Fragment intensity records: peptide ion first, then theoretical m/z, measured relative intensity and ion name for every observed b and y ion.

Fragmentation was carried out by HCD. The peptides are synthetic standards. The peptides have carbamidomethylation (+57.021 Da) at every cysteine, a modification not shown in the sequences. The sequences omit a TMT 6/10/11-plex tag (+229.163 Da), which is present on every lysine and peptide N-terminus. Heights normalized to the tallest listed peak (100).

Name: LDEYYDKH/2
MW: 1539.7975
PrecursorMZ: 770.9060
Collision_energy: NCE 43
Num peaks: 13
156.077 45 y1
343.254 26 b1
458.281 100 b2
513.335 57 y2
587.324 68 b3
628.362 10 y3
750.387 38 b4
791.425 9 y4
913.450 15 b5
954.488 7 y5
1028.477 68 b6
1083.531 9 y6
1198.558 6 y7

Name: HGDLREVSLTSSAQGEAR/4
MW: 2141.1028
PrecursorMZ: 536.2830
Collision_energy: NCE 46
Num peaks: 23
175.119 44 y1
246.156 61 y2
270.142 3 b3++
313.173 4 b6+++
367.229 14 b1
375.199 8 y3
404.735 11 b5++
432.220 62 y4
469.256 20 b6++
518.790 20 b7++
539.278 100 b3
560.279 47 y5
562.307 70 b8++
618.849 20 b9++
631.316 30 y6
652.362 7 b4
669.372 14 b10++
712.888 6 b11++
718.348 17 y7
805.380 13 y8
937.505 4 b6
1036.574 3 b7
1123.606 4 b8

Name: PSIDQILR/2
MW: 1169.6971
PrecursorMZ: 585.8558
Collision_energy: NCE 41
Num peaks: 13
175.119 100 y1
288.203 12 y2
327.223 1 b1
401.287 6 y3
414.255 21 b2
527.339 15 b3
529.346 62 y4
642.366 53 b4
644.373 7 y5
757.457 3 y6
770.425 37 b5
844.489 5 y7
883.509 8 b6

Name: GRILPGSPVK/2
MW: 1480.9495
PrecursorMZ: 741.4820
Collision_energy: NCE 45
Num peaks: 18
287.192 17 b1
376.276 100 y1
443.293 68 b2
455.787 2 b7++
475.344 7 y2
504.314 5 b8++
556.377 17 b3
572.397 56 y3
659.429 13 y4
669.461 16 b4
716.450 13 y5
813.503 54 y6
823.535 8 b6
910.567 9 b7
926.587 7 y7
1007.620 5 b8
1039.671 3 y8
1106.688 9 b9

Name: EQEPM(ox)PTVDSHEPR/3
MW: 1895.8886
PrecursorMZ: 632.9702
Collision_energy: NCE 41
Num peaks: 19
175.119 7 y1
269.640 2 y4++
272.172 43 y2
313.156 2 y5++
359.213 10 b1
370.670 1 y6++
401.214 3 y3
470.728 2 y8++
487.271 32 b2
519.254 3 y9++
538.273 5 y4
616.314 100 b3
625.305 35 y5
713.367 11 b4
740.332 18 y6
839.401 14 y7
860.402 7 b5
940.448 8 y8
1037.501 32 y9

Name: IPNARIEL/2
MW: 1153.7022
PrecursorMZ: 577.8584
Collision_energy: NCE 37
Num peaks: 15
132.102 3 y1
261.145 2 y2
343.254 82 b1
374.229 2 y3
391.248 28 b5++
406.735 2 y7++
440.307 1 b2
447.790 3 b6++
512.311 21 b7++
530.330 2 y4
554.350 15 b3
601.367 3 y5
625.387 7 b4
715.410 3 y6
812.462 100 y7

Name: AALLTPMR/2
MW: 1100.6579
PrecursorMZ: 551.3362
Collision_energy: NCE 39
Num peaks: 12
175.119 78 y1
301.207 34 b1
306.159 3 y2
372.244 57 b2
403.212 26 y3
485.328 100 b3
504.260 10 y4
598.413 71 b4
617.344 11 y5
699.460 48 b5
730.428 12 y6
801.465 22 y7